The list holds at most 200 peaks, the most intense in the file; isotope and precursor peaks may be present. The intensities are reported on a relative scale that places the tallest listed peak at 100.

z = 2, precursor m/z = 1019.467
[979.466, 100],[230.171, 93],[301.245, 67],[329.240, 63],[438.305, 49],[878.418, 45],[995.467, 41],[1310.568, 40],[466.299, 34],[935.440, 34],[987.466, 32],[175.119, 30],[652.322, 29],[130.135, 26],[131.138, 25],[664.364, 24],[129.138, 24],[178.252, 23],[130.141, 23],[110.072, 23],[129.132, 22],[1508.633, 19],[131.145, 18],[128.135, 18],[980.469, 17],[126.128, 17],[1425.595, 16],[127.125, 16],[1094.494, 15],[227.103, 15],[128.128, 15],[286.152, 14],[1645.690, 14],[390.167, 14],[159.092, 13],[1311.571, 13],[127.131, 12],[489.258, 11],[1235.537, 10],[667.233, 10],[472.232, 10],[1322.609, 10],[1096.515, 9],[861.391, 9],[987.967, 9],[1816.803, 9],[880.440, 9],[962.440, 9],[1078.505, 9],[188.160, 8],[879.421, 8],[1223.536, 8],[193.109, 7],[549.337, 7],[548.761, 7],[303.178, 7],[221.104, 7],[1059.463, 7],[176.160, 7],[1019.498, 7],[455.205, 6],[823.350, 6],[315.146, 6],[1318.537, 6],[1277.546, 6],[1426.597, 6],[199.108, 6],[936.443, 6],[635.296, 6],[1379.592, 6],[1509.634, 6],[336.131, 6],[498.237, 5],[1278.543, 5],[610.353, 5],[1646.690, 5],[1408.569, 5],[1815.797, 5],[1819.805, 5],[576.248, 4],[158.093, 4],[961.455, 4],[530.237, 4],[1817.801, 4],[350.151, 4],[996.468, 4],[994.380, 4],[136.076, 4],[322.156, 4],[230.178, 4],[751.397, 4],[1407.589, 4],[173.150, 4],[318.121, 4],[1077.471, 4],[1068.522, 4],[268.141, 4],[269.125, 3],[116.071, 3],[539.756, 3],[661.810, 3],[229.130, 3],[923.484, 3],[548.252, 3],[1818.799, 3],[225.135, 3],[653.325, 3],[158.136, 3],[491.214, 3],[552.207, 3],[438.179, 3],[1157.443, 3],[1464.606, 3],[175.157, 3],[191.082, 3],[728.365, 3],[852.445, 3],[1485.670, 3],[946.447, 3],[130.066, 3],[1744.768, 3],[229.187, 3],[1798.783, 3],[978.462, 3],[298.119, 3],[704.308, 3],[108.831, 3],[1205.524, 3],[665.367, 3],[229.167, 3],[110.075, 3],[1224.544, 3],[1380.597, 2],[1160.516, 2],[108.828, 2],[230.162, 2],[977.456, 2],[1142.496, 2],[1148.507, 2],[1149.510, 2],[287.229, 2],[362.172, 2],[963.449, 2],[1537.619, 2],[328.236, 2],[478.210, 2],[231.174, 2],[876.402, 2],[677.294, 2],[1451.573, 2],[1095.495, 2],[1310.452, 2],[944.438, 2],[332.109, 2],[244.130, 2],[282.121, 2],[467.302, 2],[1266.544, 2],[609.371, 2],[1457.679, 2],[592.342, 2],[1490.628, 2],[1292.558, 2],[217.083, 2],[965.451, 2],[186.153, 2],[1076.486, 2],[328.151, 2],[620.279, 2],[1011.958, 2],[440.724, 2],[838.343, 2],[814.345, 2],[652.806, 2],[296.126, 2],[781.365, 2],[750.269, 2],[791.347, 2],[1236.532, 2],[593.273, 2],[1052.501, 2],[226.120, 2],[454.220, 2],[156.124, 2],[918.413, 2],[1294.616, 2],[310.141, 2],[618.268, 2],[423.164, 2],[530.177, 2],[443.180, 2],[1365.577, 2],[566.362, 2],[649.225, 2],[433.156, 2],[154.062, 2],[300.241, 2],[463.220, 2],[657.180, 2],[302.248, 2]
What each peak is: y(1) 175.12, y(2) 303.18, y(3) 489.26, y(4) 652.32, y(5) 781.37, y(6) 878.42, y(7) 979.47, y(8) 1094.49, y(9) 1223.54, y(10) 1310.57, y(11) 1425.60, b(1) 329.24, b(2) 466.30, b(4) 728.37, b(6) 944.44, b(7) 1059.46, b(7)²⁺ 530.24, b(8) 1160.52, y(1)-NH3 158.09, y(2)-NH3 286.15, y(3)-NH3 472.23, y(4)-NH3 635.30, y(6)-NH3 861.39, y(7)-H2O 961.46, y(7)-NH3 962.44, y(8)-H2O 1076.49, y(8)-NH3 1077.47, y(9)-H2O 1205.52, y(10)-H2O 1292.56, y(11)-H2O 1407.59, y(11)-NH3 1408.57, y(12)-CH4SO 1508.63, y(13)-CH4SO 1645.69, b(3)-CH4SO 549.34, b(4)-CH4SO 664.36, b(5)-CH4SO 751.40, b(6)-CH4SO 880.44, b(7)-CH4SO 995.47, b(8)-CH4SO 1096.52, b(8)-H2O 1142.50, b(9)-H2O²⁺ 620.28, b(10)-CH4SO 1322.61, b(11)-CH4SO 1485.67, a(1) 301.25, a(2) 438.31, parent-CH4SO²⁺ 987.47, TP internal 199.11, SE internal 217.08, PE internal 227.10, TPE-H2O internal 310.14, WQ internal 315.15, YW-CO internal 322.16, TPE internal 328.15, DSE internal 332.11, YW internal 350.15, PEY internal 390.17, SEDT internal 433.16, EDTP internal 443.18, YWQ internal 478.21, TPEY internal 491.21, PEYW internal 576.25, PEYWQ internal 704.31, H immonium 110.07, Y immonium 136.08, W immonium 159.09, intact tag 230.17, reporter ion 126.13, reporter ion 127.13, reporter ion 127.13, reporter ion 128.13, reporter ion 128.14, reporter ion 129.13, reporter ion 129.14, reporter ion 130.14, reporter ion 130.14, reporter ion 131.14, reporter ion 131.15, intact tag 13C 231.17, a(1) 13C 302.25, b(2) 13C 467.30, y(4) 13C 653.33, b(4)-CH4SO 13C 665.37, y(6) 13C 879.42, y(7)-NH3 13C 963.45, y(7) 13C 980.47, parent-CH4SO²⁺ 13C 987.97, b(7)-CH4SO 13C 996.47, y(8) 13C 1095.50, y(9) 13C 1224.54, y(10) 13C 1311.57, y(11) 13C 1426.60, y(12)-CH4SO 13C 1509.63, y(13)-CH4SO 13C 1646.69
Match: (+229.16)-VHM(+15.99)DSEDTPEYWQR
Estimated confidence: 99%
PTMs: a TMT 6/10/11-plex tag on the N-terminus and oxidation on M3; Calculated mass: 2036.9101 Da; Taxon: Desulfitobacterium hafniense; Measured neutral mass: 2036.919 Da; Residues the ladder does not order: none

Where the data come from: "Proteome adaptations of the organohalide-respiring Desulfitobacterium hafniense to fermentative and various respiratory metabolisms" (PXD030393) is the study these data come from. The sample was sourced from Desulfitobacterium hafniense DCB-2. Sample conditions: strain: DCB-2; material: cells; extract: OFF-Gel peptide fraction; fraction: 01. The peptides come from proteins digested with trypsin. These are HCD spectra acquired on Orbitrap Fusion Lumos.